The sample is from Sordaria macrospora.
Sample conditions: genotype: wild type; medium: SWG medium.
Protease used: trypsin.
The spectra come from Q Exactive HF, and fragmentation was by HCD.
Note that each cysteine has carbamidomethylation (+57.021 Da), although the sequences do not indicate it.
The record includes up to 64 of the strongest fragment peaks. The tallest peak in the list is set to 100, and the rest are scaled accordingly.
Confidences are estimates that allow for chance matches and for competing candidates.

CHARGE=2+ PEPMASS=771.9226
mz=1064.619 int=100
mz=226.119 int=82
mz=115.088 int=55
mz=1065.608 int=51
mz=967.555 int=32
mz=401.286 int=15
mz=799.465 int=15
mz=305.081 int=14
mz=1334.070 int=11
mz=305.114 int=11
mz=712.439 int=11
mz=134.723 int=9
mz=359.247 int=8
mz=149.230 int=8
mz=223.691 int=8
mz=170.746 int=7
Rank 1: [-17.0265]-QAAPQPPASPVDLLR
Confidence: highly likely
Calculated mass: 1541.8202 Da; Mass error: +6.8 ppm; Matched intensity: 36%; Cleavages seen: 4 of 14; Protein match: Erythromycin esterase (SMACR_03186, A0A8S8ZYQ4); Measured neutral mass: 1541.831 Da
What each peak is:
| m/z | ion |
|---|---|
| 226.119 | a3+ |
| 967.555 | y9+ |
| 401.286 | y3+ |
| 799.465 | y7+ |
| 712.439 | y6+ |